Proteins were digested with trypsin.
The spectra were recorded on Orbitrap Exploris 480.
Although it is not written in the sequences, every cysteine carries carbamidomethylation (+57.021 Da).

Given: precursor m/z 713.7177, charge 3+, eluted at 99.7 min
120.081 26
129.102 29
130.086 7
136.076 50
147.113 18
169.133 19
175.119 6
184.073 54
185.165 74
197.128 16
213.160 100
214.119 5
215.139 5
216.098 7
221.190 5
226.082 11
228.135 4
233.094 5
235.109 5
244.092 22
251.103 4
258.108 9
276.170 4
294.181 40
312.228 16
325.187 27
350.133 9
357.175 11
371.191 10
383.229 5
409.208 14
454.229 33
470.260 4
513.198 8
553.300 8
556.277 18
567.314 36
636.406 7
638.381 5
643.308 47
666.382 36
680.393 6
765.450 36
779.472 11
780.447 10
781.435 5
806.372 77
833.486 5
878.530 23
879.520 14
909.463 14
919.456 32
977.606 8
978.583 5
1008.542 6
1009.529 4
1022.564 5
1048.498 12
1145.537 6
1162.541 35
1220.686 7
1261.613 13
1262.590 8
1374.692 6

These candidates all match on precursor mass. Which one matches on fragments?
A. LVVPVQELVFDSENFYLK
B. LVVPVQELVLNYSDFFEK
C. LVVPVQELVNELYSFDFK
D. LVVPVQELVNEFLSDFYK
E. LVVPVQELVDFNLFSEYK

Answer: C, LVVPVQELVNELYSFDFK. Matched b and y ions by option: 10 for A, 10 for B, 18 for C, 13 for D and 10 for E.

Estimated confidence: secure
Explained peaks:
147.113 → y1
294.181 → y2
409.208 → y3
556.277 → y4
643.308 → y5
806.372 → y6
919.456 → y7
1048.498 → y8
1162.541 → y9
1261.613 → y10
1374.692 → y11
213.160 → b2
312.228 → b3
636.406 → b6
765.450 → b7
878.530 → b8
977.606 → b9
1220.686 → b11
129.102 → y1-18
130.086 → y1-17
276.170 → y2-18
185.165 → a2
169.133 → int. VP-28
197.128 → int. VP
214.119 → int. VN
216.098 → int. NE-28
226.082 → int. NE-18
228.135 → int. VQ
235.109 → int. SF
244.092 → int. NE
251.103 → int. YS
258.108 → int. QE
325.187 → int. PVQ
350.133 → int. SFD
357.175 → int. VQE
371.191 → int. QEL
454.229 → int. PVQE
470.260 → int. VQEL
513.198 → int. YSFD
567.314 → int. PVQEL
666.382 → int. PVQELV
120.081 → Imm-F
136.076 → Imm-Y